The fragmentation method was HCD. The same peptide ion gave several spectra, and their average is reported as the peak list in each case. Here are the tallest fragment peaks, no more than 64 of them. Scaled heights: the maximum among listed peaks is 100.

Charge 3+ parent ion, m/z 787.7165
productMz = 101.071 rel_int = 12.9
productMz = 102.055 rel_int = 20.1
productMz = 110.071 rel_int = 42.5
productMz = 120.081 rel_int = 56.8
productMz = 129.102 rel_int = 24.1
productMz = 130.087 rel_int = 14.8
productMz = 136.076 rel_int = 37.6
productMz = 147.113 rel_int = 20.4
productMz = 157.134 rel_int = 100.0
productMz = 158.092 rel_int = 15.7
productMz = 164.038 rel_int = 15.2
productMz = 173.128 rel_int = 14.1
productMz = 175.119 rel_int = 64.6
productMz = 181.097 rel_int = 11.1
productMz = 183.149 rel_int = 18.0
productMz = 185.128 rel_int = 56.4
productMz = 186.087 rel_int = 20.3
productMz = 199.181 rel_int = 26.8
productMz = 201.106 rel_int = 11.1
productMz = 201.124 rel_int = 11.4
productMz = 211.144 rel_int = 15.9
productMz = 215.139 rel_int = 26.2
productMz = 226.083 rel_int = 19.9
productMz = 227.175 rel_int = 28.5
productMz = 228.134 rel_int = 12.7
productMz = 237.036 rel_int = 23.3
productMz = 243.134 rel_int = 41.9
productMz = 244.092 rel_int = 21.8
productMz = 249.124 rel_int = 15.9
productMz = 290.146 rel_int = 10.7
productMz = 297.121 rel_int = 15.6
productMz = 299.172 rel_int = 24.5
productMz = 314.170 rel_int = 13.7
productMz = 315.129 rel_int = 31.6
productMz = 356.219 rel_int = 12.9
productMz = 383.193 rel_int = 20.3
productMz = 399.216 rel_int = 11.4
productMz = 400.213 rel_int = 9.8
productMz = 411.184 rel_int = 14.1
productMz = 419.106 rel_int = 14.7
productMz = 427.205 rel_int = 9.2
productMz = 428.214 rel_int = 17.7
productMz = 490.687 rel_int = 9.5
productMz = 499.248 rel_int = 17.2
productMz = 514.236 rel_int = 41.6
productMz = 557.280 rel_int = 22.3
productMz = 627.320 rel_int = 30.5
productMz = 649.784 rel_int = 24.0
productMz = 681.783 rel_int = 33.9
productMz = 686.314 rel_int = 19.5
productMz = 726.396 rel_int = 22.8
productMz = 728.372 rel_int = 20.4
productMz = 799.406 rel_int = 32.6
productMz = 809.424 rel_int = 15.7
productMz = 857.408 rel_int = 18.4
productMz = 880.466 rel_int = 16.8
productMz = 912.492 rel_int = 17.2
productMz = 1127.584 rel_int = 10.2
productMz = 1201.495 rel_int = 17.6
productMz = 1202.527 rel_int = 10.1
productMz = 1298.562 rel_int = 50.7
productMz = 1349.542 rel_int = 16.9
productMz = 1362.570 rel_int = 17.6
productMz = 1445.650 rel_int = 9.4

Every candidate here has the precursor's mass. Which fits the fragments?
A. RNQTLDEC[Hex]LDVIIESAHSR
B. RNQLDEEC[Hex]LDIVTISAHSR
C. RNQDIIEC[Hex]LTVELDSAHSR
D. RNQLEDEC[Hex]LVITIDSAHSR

RNQTLDEC[Hex]LDVIIESAHSR (A).

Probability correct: 0.99
Fragment ions: y1 (175.119), Imm-H (110.071), b2 2+ (136.076), y7 (799.406), y5 (557.280), b6 (728.372), Imm-E (102.055), y6 (686.314), b7 (857.408), y8 (912.492), y1-NH3 (158.092), Imm-Q (101.071), internal IIE (356.219), b3 (399.216), y7 2+ (400.213)